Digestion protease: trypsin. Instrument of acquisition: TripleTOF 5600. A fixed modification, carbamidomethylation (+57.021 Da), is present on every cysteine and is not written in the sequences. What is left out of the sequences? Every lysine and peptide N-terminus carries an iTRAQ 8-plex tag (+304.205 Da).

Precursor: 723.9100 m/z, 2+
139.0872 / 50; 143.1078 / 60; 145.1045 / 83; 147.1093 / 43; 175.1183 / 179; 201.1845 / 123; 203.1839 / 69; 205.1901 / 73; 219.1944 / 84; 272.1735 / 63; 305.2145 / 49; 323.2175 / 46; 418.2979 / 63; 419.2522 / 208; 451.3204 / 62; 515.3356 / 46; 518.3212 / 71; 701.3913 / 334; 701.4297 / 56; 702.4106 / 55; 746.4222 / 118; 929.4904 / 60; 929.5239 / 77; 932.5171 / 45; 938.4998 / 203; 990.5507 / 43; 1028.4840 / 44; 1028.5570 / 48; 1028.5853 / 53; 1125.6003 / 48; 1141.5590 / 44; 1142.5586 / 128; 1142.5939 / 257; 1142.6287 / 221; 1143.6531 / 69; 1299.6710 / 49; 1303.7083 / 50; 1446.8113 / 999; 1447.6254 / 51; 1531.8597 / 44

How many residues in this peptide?
Number of residues: 10.

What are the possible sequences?
NVLDGELLNR [0.99]

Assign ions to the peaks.
1446.8113 parent, 701.3913 y(6), 419.2522 b(1), 175.1183 y(1), 746.4222 b(4), 518.3212 b(2), 929.4904 y(8), 1028.5853 y(9), 1028.5570 b(7)-NH3, 515.3356 y(4), 932.5171 b(6)

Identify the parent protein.
Cleavage and polyadenylation specific factor 1 (CPSF1, A0ABI7VTB7), residues 1398 to 1407.

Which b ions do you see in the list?
b1, b2, b4 and b6.

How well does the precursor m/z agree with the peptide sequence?
The theoretical value, m/z 723.9145, yields a relative error of -6.3 ppm.